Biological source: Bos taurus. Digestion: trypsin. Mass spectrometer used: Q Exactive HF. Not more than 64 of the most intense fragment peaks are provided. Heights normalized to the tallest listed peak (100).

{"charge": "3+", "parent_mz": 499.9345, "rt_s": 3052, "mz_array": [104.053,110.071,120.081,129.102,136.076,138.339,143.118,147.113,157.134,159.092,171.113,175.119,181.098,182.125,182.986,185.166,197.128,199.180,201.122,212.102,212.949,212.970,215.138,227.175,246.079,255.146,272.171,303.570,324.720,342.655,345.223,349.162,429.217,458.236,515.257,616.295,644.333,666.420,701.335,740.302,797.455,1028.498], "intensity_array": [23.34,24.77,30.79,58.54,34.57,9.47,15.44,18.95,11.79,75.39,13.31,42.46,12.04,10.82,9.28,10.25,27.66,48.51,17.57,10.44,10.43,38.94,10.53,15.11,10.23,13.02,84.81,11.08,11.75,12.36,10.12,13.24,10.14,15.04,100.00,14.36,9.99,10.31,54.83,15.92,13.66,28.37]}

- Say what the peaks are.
  175.12  y1+
272.17  y2+
458.24  y4+
515.26  y5+
701.34  y6+
1028.50  y9+
227.18  b2+
666.42  b6+
797.46  b7+
255.15  y2-NH3+
342.66  y6-NH3++
199.18  a2+
197.13  internal PV
104.05  Imm-M
159.09  Imm-W

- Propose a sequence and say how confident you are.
  LLDKPVMWGGEPR
Match confidence: 99%

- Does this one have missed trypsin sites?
  None present.

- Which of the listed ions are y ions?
  y1, y2, y4, y5, y6 and y9.

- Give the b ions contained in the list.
  b2, b6 and b7.